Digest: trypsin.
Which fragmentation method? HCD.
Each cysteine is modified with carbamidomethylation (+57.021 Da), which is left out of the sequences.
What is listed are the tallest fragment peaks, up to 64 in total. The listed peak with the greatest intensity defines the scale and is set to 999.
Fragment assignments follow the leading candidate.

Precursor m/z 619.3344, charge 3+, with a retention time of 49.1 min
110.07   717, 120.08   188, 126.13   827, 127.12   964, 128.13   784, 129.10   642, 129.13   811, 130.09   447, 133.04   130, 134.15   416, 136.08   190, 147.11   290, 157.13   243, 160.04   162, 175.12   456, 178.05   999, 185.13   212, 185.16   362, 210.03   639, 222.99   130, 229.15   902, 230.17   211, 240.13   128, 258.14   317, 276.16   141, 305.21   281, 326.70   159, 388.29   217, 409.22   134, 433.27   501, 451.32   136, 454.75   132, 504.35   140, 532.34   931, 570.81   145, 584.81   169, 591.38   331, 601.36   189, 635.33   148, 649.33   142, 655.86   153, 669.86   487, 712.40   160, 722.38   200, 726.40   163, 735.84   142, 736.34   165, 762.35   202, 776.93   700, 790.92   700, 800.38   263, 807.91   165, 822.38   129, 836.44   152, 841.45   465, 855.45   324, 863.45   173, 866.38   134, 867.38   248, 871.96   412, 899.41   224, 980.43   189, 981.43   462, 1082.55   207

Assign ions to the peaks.
129.10 (y1-H2O), 130.09 (y1-NH3), 147.11 (y1), 157.13 (a2), 185.13 (b2), 258.14 (y2-H2O), 276.16 (y2), 409.22 (y7 2+), 570.81 (y10-H2O 2+), 669.86 (b12 2+), 722.38 (y12 2+), 726.40 (b13 2+), 790.92 (b14 2+), 836.44 (y14 2+), 855.45 (b15 2+), 863.45 (y15-NH3 2+), 871.96 (y15 2+)

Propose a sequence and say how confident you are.
IALDERGQRLGELEEK
Confidence in the match: high

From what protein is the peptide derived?
Syntaxin-binding protein 5-like (Stxbp5l, Q5DQR4, Mus musculus), residues 1140 to 1155.

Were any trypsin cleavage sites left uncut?
Cleavage did not occur after R6 and R9; the total is 2.

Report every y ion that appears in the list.
y1, y2, y7, y12, y14 and y15.

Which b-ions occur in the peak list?
b2, b12, b13, b14 and b15.